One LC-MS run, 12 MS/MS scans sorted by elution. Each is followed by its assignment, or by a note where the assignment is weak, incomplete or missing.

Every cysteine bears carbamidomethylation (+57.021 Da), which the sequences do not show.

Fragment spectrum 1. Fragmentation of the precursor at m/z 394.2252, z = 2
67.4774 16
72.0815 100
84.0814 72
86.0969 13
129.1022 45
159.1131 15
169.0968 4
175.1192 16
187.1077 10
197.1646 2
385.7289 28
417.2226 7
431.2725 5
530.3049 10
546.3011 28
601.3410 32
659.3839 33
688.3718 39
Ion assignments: 72.08 immonium V; 688.37 y6; 601.34 y5; 175.12 y1; 159.11 a2; 86.10 immonium L/I; 187.11 b2; 530.30 y4; 417.22 y3; 169.10 b2-H2O
Proposed peptides: {"VSALNQR": 0.90, "VSANQLR": 0.05}
Error: +1.3 ppm

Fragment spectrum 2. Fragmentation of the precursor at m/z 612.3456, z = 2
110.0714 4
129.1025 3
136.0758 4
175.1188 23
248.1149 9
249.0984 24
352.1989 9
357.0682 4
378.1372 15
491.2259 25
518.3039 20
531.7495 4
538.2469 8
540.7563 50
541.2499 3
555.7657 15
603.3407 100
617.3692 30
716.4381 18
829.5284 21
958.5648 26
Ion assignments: 603.34 p-H2O++; 617.37 y6; 958.56 y9; 491.23 b4-NH3; 249.10 b2-NH3; 175.12 y1; 829.53 y8; 518.30 y5; 716.44 y7; 378.14 b3-NH3; 248.11 b2-H2O; 110.07 immonium H
Proposed peptides: {"QHELVVGASKR": 0.99}
Error: -1.3 ppm

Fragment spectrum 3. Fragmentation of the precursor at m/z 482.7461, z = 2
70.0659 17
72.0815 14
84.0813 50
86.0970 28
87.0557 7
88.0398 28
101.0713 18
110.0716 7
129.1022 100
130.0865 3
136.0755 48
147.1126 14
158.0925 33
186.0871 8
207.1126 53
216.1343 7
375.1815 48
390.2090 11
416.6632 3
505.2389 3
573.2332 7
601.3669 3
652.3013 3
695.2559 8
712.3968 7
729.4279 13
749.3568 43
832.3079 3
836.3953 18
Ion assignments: 84.08 immonium K-NH3; 375.18 y7++; 749.36 y7; 158.09 y1-NH3; 88.04 immonium D; 836.40 y8; 70.07 immonium P; 390.21 y4; 216.13 b2; 652.30 y6; 505.24 y5
Proposed peptides: {"KSPFDSGAR": 0.99}
Error: +0.3 ppm

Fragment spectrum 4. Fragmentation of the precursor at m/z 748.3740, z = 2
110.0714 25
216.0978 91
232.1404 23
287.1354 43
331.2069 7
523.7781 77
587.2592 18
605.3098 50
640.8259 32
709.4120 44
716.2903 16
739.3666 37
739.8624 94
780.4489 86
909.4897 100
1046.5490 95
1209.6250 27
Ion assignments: 909.49 y9; 1046.55 y10; 739.86 p-NH3++; 216.10 b2; 780.45 y8; 523.78 y10++; 605.31 y11++; 709.41 y7; 287.14 b3; 739.37 p-H2O++; 640.83 y12++; 1209.63 y11; 110.07 immonium H; 232.14 y2; 587.26 b5; 331.21 y3
Proposed peptides: {"NTAYHEAGHAIVGR": 0.99}
Error: +0.4 ppm

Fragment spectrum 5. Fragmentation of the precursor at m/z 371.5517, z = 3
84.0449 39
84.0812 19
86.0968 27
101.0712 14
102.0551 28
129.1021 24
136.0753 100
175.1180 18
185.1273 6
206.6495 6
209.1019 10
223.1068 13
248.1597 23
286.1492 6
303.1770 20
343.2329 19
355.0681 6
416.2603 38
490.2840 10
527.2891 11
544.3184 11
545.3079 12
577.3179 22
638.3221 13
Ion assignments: 84.04 immonium E-H2O; 416.26 y3; 102.06 immonium E; 86.10 immonium L/I; 303.18 y2; 343.23 b3; 84.08 immonium K-NH3; 175.12 y1; 101.07 immonium Q; 544.32 y4; 527.29 y4-NH3; 286.15 y2-NH3
Proposed peptides: {"KITPEQLQR": 0.99}
Error: -1.5 ppm

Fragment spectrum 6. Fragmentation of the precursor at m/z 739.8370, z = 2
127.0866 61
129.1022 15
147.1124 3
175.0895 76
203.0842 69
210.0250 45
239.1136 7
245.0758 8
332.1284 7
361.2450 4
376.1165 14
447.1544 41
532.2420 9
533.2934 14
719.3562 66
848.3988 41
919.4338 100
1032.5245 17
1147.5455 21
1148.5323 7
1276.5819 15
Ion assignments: 919.43 y9; 175.09 a2; 203.08 b2; 719.36 y7; 848.40 y8; 447.15 b4; 1147.55 y11; 1032.52 y10; 1276.58 y12; 129.10 y1-H2O; 376.12 int. MED; 533.29 y5; 245.08 int. ED; 332.13 b3; 361.25 y3; 147.11 y1
Proposed peptides: {"AMEDIAEGEGDLTK": 0.99}
Error: -0.8 ppm

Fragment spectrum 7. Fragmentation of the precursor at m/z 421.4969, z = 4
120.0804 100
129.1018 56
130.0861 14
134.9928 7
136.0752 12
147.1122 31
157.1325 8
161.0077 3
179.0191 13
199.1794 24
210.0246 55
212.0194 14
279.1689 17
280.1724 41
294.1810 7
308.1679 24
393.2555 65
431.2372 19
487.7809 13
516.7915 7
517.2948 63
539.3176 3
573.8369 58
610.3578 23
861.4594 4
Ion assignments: 129.10 y1-H2O; 147.11 y1; 610.36 b6; 431.24 y8++; 130.09 y1-NH3; 487.78 y9++; 861.46 y8; 539.32 b5
Proposed peptides: {"KPELAAVIADKADLTK": 0.90}
Error: -1.7 ppm

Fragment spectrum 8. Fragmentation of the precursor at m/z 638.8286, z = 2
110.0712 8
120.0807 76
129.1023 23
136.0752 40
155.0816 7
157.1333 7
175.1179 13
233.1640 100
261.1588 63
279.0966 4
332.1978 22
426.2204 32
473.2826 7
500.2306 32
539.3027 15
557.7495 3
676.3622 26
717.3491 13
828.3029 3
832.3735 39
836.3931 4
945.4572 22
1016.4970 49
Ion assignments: 233.16 a2; 120.08 immonium F; 261.16 b2; 1016.50 y9; 832.37 y7; 945.46 y8; 332.20 b3; 175.12 y1; 717.35 y6; 473.28 y4
Proposed peptides: {"LFALDEDVQAR": 0.99}
Error: -2.6 ppm

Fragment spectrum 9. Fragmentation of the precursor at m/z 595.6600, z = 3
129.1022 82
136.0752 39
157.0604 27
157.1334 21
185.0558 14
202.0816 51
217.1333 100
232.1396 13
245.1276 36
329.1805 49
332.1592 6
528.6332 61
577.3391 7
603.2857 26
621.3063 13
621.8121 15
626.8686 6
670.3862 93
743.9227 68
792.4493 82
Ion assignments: 217.13 int. PF-CO; 670.39 y12++; 792.45 y14++; 743.92 y13++; 528.63 y14+++; 202.08 b2; 329.18 y3; 245.13 int. PF; 185.06 b2-NH3; 577.34 y10++; 626.87 y11++; 332.16 int. PFS
Proposed peptides: {"SNPFSVLAQLKRDPNV": 0.90}
Error: +0.0 ppm

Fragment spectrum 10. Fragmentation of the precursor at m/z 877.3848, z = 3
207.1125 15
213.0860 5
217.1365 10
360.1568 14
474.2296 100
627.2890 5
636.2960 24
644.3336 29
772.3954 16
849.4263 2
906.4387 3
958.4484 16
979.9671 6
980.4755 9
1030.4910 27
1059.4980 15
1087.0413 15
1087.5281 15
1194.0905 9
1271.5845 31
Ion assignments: 474.23 y4; 1271.58 y12; 644.33 y6; 636.30 y12++; 772.40 y7; 958.45 y9; 1059.50 y10; 207.11 a2; 213.09 int. PD; 627.29 y12-H2O++
Proposed peptides: {"SFNGDDWLYFNPDTGEQGLPSDR": 0.90}
Error: -1.2 ppm

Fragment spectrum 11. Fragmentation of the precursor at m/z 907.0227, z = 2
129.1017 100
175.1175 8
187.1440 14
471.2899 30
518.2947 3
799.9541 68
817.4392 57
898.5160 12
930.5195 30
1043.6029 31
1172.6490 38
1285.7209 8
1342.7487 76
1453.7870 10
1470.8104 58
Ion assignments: 1342.75 y12; 799.95 y14++; 1470.81 y13; 817.44 y7; 1172.65 y10; 1043.60 y9; 471.29 b4; 930.52 y8; 187.14 a2; 898.52 p-NH3++; 1453.79 y13-NH3; 1285.72 y11; 175.12 y1; 518.29 y4
Proposed peptides: {"TLKQGLELLGLETLER": 0.99}
Error: -2.7 ppm

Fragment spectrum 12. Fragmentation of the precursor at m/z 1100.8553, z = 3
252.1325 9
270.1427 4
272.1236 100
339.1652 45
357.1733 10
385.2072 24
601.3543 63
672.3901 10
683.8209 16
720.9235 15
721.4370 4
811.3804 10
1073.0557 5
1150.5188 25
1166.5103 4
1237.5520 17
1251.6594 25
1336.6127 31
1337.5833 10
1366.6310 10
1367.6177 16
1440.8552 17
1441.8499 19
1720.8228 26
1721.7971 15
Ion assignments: 272.12 b3; 601.35 y6; 1720.82 b16; 385.21 b4; 811.38 b15++; 357.17 int. PTAS; 672.39 y7; 252.13 int. APT-H2O; 270.14 int. APT
Proposed peptides: {"DGVIPAAQIHQCEMAVMADNFACVAPTASLI": 0.60}

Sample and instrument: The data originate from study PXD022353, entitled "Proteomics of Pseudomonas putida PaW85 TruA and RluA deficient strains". Derived from Pseudomonas putida KT2440. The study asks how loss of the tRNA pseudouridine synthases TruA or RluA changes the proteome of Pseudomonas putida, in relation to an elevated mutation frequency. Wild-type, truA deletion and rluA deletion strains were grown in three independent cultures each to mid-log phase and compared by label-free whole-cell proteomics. Experimental condition: strain: PaW85 (KT2440 isogenic); material: whole cells; genotype: wild type; medium: M9 glucose + casamino acids; time: mid-log phase. Digestion was done with trypsin. The instrument was LTQ Orbitrap XL.